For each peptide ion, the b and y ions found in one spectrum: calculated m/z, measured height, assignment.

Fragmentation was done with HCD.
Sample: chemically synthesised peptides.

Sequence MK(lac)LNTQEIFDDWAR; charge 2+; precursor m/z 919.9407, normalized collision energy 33
175.1190:27% y1,
246.1561:9% y2,
332.1638:100% b2,
432.2354:45% y3,
445.2479:32% b3,
547.2623:37% y4,
559.2908:4% b4,
660.3385:3% b5,
662.2892:15% y5,
809.3577:41% y6,
922.4418:39% y7,
1051.4844:41% y8,
1179.5430:32% y9,
1280.5906:45% y10,
1394.6335:66% y11,
1507.7175:74% y12

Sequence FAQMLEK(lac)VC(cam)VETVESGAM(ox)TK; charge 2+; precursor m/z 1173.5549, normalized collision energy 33
147.1128:16% y1,
219.1128:23% b2,
248.1605:17% y2,
347.1714:100% b3,
395.1959:26% y3,
466.2330:17% y4,
478.2119:14% b4,
523.2545:31% y5,
610.2865:55% y6,
720.3385:14% b6,
739.3291:33% y7,
838.3975:15% y8,
920.4546:19% b7,
939.4452:21% y9,
1068.4878:16% y10,
1167.5562:19% y11

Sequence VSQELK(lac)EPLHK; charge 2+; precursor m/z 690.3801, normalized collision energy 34
147.1128:29% y1,
187.1077:14% b2,
284.1717:43% y2,
315.1663:16% b3,
444.2089:12% b4,
494.3085:100% y4,
623.3511:21% y5,
640.8459:11% y10^2+,
757.4091:7% b6,
823.4672:63% y6,
936.5513:43% y7,
1065.5939:57% y8

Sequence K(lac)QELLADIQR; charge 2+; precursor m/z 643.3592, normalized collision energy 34
175.1190:53% y1,
303.1775:7% y2,
329.1819:47% b2,
358.2085:5% y6^2+,
416.2616:37% y3,
458.2245:33% b3,
531.2885:15% y4,
571.3086:18% b4,
602.3256:41% y5,
715.4097:51% y6,
828.4938:45% y7,
957.5364:100% y8,
1085.5950:23% y9

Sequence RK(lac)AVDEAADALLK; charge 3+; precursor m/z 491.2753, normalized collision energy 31
147.1128:100% y1,
179.1159:9% b2^2+,
187.1441:4% y3^2+,
214.6344:7% b3^2+,
260.1969:54% y2,
315.6947:2% y6^2+,
321.6821:11% b5^2+,
351.2133:4% y7^2+,
357.2245:17% b2,
373.2809:11% y3,
386.2034:12% b6^2+,
421.7220:1% b7^2+,
428.2616:69% b3,
444.3181:29% y4,
514.7540:2% b9^2+,
527.3300:52% b4,
550.2725:11% b10^2+,
558.3008:1% y11^2+,
559.3450:40% y5,
630.3821:78% y6,
642.3569:71% b5,
701.4192:46% y7,
771.3995:67% b6,
830.4618:12% y8,
842.4366:9% b7,
945.4888:15% y9,
1028.5007:1% b9,
1099.5378:1% b10,
1212.6219:1% b11

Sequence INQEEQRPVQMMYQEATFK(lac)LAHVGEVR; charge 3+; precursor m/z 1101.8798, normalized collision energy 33
175.1190:100% y1,
228.1343:22% b2,
274.1874:52% y2,
348.6930:26% y6^2+,
460.2514:59% y4,
540.8116:19% y9^2+,
547.7831:16% b9^2+,
559.3198:36% y5,
611.8124:61% b10^2+,
677.3326:35% b11^2+,
696.3787:77% y6,
700.3882:16% y12^2+,
742.8528:16% b12^2+,
767.4158:91% y7,
880.4999:96% y8,
898.4377:37% b7,
1080.6160:67% y9,
1094.5588:24% b9,
1222.6174:33% b10,
1227.6844:65% y10,
1328.7321:82% y11,
1353.6580:46% b11,
1399.7692:85% y12,
1474.7233:19% y24^2+,
1484.6985:41% b12,
1528.8118:38% y13,
1647.7617:21% b13,
1656.8704:24% y14,
1904.8629:18% b15

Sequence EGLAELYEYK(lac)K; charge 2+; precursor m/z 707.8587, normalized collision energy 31
147.1128:43% y1,
187.0713:72% b2,
300.1554:62% b3,
347.2289:67% y2,
371.1925:20% b4,
458.2448:1% y6^2+,
500.2351:14% b5,
510.2922:71% y3,
558.2846:3% y8^2+,
613.3192:2% b6,
614.8266:1% y9^2+,
639.3348:50% y4,
776.3825:1% b7,
802.3981:100% y5,
905.4251:2% b8,
915.4822:65% y6,
1044.5248:65% y7,
1115.5619:68% y8,
1228.6460:4% y9,
1285.6675:2% y10

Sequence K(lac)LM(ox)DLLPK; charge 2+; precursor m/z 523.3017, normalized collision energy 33
147.1128:15% y1,
244.1656:100% y2,
314.2074:16% b2,
357.2496:9% y3,
423.2437:1% y7^2+,
461.2428:9% b3,
470.3337:5% y4,
576.2698:18% b4,
585.3607:7% y5,
689.3538:11% b5,
732.3961:27% y6,
802.4379:4% b6,
845.4801:13% y7

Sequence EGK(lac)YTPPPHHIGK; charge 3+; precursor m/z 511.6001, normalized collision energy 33
147.1128:12% y1,
159.1128:2% y3^2+,
187.0713:2% b2,
204.1343:18% y2,
296.1717:3% y5^2+,
317.2183:11% y3,
326.1529:1% b5^2+,
344.6981:14% y6^2+,
374.6792:1% b6^2+,
387.1874:23% b3,
393.2245:64% y7^2+,
441.7509:100% y8^2+,
454.2773:16% y4,
492.2747:9% y9^2+,
550.2507:2% b4,
573.8063:1% y10^2+,
591.3362:13% y5,
651.2985:3% b5,
688.3889:52% y6,
748.3512:1% b6,
785.4417:74% y7,
882.4944:29% y8,
983.5421:2% y9

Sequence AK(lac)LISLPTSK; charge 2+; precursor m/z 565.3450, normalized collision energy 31
147.1128:16% y1,
234.1448:11% y2,
272.1605:100% b2,
273.1683:7% y5^2+,
335.1925:2% y3,
385.2445:28% b3,
398.2524:2% b7^2+,
432.2453:53% y4,
498.3286:2% b4,
529.8264:2% y9^2+,
545.3293:12% y5,
585.3607:1% b5,
632.3614:37% y6,
698.4447:1% b6,
745.4454:44% y7,
858.5295:65% y8,
1058.6456:1% y9

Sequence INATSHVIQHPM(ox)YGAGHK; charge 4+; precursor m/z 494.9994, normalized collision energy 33
147.1128:51% y1,
228.1343:26% b2,
284.1717:18% y2,
299.1714:5% b3,
341.1932:9% y3,
438.7053:100% y8^2+,
469.2518:15% y5,
497.5822:30% y13^3+,
507.2347:10% y9^2+,
526.5929:15% y14^3+,
560.2755:13% y15^3+,
571.2640:7% y10^2+,
583.9545:38% y16^3+,
610.9617:18% b17^3+,
621.9688:31% y17^3+,
627.8060:25% y11^2+,
632.3151:37% y6,
677.3403:36% y12^2+,
723.3784:12% b7,
745.8697:20% y13^2+,
779.3505:15% y7,
789.3857:19% y14^2+,
839.9095:8% y15^2+,
876.4033:46% y8,
964.5211:6% b9,
1013.4622:12% y9,
1254.6049:11% y11,
1353.6732:6% y12